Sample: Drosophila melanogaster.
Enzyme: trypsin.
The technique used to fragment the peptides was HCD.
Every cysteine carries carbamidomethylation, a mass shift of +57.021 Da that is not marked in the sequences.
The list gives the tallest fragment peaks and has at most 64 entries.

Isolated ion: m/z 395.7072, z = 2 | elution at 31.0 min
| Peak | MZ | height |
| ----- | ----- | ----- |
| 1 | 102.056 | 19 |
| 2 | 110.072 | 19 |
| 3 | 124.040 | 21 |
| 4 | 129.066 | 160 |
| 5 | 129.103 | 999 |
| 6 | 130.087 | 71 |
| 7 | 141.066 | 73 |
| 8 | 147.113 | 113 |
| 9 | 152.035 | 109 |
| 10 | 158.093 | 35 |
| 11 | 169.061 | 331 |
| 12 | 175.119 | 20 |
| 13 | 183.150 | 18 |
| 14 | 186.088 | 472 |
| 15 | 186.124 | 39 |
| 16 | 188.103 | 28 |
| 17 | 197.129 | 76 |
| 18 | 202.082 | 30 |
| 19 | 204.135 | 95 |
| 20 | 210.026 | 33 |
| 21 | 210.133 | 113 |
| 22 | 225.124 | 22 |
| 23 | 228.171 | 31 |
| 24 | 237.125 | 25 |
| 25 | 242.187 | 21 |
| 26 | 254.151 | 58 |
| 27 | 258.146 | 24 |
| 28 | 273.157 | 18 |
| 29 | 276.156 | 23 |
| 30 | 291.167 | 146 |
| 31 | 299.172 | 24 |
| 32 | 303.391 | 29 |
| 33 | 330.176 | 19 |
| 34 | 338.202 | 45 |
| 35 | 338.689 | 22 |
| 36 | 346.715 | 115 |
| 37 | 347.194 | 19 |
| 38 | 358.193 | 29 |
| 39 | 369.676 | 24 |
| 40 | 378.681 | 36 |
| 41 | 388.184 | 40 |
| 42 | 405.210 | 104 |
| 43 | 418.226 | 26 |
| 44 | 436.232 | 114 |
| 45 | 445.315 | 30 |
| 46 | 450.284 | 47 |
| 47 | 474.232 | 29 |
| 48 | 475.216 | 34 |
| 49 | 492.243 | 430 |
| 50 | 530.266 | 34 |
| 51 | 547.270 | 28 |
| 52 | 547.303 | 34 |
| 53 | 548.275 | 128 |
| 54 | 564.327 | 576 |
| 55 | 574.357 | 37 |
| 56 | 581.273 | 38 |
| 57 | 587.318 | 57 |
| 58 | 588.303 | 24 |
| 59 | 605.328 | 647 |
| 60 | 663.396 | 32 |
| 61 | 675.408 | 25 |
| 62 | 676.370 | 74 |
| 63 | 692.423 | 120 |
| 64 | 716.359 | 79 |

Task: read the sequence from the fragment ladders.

Precursor: m/z 395.7072; charge: 2+; neutral mass: 789.400 Da.

y series from the C-terminal end, starting value H2O + H+ (19.018):
y1 147.113: +128.095 = K
y2 204.135: +57.022 = G
y3 291.167: +87.032 = S
y4 405.210: +114.043 = N
y5 492.243: +87.033 = S
y6 605.328: +113.085 = L/I
From: last y ion; to: whole peptide (MH+); difference: 185.08 = a mass that would fit A + N, or G + Q

b-ion series, N-terminus onward, starting at 1.007 (a proton):
b2 186.088: +185.081 = a mass that would fit A + N, or G + Q
b3 299.172: +113.084 = L/I

Combined: <gap 185.081>LSNSGK. These steps give only the mass of each gap. Leu and Ile weigh the same, so both are written L.

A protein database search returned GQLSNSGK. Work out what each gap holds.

GQ accounts for the 185.081 gap (calc. 185.080).
Whole peptide: calculated 789.398 Da, measured 789.400.

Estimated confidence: almost certain
Peak labels:
129.103	y1-18
605.328	y6
186.088	b2
492.243	y5
169.061	b2-17
291.167	y3
147.113	y1
405.210	y4
204.135	y2
716.359	y7-17
130.087	y1-17
587.318	y6-18
388.184	y4-17
186.124	y2-18
158.093	a2
475.216	y5-17
202.082	internal-SN
474.232	y5-18
358.193	y7-18^2
588.303	y6-17
299.172	b3
273.157	y3-18